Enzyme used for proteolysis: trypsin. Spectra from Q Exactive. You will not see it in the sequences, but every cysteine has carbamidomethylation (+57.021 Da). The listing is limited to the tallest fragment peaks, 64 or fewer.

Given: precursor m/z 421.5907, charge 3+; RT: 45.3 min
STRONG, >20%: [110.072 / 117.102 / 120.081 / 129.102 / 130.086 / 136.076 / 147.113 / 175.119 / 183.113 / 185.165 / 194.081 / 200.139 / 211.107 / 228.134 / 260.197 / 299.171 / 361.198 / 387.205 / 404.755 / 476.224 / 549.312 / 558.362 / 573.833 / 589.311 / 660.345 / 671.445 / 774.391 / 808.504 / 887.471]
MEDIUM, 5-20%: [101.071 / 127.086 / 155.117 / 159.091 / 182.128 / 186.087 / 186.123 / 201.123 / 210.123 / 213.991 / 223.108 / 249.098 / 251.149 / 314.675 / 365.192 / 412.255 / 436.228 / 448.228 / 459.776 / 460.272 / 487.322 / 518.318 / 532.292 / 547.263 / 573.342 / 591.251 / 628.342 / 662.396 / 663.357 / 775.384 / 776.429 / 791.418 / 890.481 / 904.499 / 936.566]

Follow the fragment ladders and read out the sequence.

The precursor ion at m/z 421.5907 carries charge 3+, so its neutral mass is 1261.750 Da.

Start at 19.018 (water plus a proton) and follow the y series from the C-terminus:
y1 147.113: +128.095 = K
y2 260.197: +113.084 = L/I
y4 487.322: +227.125 = a gap that may be A + R, or L/I + N, or Q + V (this step gives no order)
y5 558.362: +71.040 = A
y6 671.445: +113.083 = L/I
y7 808.504: +137.059 = H
y8 936.566: +128.062 = Q
Intact peptide (MH+) less the final y ion: 326.19 = unidentified residues

For the b series, read from the N-terminus and start from a proton (1.007):
b2 228.134: +227.127 = a gap that may be A + R, or L/I + N, or Q + V (this step gives no order)
b? 890.481: +662.347 = unidentified residues
From the last b ion to the whole peptide (MH+, less water): 354.27 = unidentified residues

Joining the ladders at b 228.134 and y 936.566: 99.06 = V
Joining the ladders at b 890.481 and y 487.322: 114.04 = N
Joining the ladders at b 890.481 and y 260.197: 113.09 = L/I

The steps fix [227.127]VQHLANLLK, where a mass stands for residues that they leave open. Leu and Ile weigh the same, so both are written L.

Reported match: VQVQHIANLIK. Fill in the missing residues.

Gap 227.127 -> VQ (227.127)
Its calculated mass is 1261.751 Da, and the precursor gives 1261.750.

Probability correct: 99%
Peak identities:
ion	m/z
y1	147.11
y2	260.20
y4	487.32
y5	558.36
y6	671.45
y7	808.50
y7(2+)	404.76
y8	936.57
y9(2+)	518.32
b2	228.13
b8	890.48
y1-18	129.10
y1-17	130.09
y8-17(2+)	460.27
y10-17(2+)	573.83
b2-18	210.12
b2-17	211.11
a2	200.14
int(AN)	186.09
int(HI)	251.15
int(IAN)	299.17
int(VQH)	365.19
int(IANL)	412.26
int(HIAN)	436.23
Imm-Q	101.07
Imm-H	110.07